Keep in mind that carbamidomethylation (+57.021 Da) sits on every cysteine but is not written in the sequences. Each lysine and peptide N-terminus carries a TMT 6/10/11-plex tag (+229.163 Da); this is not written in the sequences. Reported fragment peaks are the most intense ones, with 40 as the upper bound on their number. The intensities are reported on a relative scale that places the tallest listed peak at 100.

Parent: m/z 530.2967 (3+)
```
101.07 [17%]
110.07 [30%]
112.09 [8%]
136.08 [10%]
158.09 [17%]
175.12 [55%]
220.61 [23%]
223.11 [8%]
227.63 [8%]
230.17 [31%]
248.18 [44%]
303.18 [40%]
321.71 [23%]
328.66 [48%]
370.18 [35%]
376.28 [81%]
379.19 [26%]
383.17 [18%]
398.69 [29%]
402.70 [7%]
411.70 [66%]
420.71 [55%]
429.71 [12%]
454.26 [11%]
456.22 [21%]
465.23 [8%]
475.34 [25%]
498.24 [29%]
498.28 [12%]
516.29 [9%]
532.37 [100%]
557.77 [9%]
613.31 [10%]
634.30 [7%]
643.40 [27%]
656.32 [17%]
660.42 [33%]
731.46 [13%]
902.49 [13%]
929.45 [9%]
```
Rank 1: SHSDTTAQGVK (confident, 99%)
PTMs: only the fixed ones | Molecular formula: C61[13C]8H115N17[15N]2O23 | Calculated monoisotopic mass: 1587.8622 Da | Intensity explained: 59% | Backbone bonds with an ion: 8 of 10 | Observed mass: 1587.868 Da | Order not shown by the fragments: S1-H2, S3-D4
Assignments: 101.07 immonium Q, 110.07 immonium H, 227.63 b2^2, 230.17 intact tag, 328.66 b4^2, 370.18 b5-H2O^2, 376.28 y1, 379.19 b5^2, 420.71 b6-H2O^2, 429.71 b6^2, 454.26 b2, 456.22 b7-H2O^2, 465.23 b7^2, 475.34 y2, 532.37 y3, 557.77 b9^2, 643.40 y4-NH3, 656.32 b4, 660.42 y4, 731.46 y5, 929.45 b7

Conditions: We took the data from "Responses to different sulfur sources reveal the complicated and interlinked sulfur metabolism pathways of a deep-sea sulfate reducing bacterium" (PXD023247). The sample was prepared from Oceanidesulfovibrio marinus. Sample details: run type: fraction series; strain: CS1; material: cells. Digestion of the proteins employed trypsin. Instrument: Q Exactive Plus, HCD.